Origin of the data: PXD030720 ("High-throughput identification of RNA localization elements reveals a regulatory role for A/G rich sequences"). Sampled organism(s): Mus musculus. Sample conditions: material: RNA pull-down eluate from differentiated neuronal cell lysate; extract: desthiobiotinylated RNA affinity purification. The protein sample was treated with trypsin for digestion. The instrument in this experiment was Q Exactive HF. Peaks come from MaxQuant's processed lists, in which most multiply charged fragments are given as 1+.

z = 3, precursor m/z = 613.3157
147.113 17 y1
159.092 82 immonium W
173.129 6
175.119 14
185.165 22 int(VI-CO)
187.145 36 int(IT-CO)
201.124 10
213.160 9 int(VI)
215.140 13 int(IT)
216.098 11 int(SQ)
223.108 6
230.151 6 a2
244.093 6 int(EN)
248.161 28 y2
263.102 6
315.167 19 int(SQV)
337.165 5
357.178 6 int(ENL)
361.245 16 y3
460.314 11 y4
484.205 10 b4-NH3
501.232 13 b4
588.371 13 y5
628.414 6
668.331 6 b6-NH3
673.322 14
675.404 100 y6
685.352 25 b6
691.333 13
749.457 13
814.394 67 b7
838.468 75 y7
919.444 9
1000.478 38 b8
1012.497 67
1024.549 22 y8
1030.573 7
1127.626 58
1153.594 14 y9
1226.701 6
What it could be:
1. KEENLAEWYSQVITK, near certain
Chemical formula: C83H128N20O27
Share of listed intensity explained: 73%
Organism: Mus musculus
Observed mass: 1836.925 Da
Stretches of unproven order: K1-N4, L5-A6